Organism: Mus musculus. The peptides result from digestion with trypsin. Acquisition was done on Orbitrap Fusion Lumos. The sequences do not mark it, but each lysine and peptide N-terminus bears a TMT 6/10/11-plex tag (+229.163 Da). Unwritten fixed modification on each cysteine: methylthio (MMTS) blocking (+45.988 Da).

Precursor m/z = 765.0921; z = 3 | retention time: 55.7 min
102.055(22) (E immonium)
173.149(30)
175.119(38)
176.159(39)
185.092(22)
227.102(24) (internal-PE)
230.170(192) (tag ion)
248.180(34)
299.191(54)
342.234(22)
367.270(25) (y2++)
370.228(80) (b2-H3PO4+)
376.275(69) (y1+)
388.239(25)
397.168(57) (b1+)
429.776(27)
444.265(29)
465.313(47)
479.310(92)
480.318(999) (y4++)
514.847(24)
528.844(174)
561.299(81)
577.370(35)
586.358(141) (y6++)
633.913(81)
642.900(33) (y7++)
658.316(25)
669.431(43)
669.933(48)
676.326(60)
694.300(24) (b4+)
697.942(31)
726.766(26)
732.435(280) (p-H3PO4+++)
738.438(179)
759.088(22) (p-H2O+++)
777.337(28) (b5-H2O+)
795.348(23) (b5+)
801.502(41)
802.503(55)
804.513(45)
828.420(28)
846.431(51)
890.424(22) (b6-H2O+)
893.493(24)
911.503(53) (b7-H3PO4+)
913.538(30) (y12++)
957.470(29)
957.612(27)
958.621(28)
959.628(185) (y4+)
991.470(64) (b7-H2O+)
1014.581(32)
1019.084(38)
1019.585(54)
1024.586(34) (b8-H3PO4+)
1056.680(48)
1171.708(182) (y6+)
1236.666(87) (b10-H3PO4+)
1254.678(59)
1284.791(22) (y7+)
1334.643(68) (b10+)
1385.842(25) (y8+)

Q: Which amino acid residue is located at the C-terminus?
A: Lysine, written K.

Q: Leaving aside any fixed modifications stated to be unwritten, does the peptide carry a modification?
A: Yes; phosphorylation on S1.

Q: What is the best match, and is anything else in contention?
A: S[+79.9663]APETLTLPDPEKK
Confidence in the match: 0.99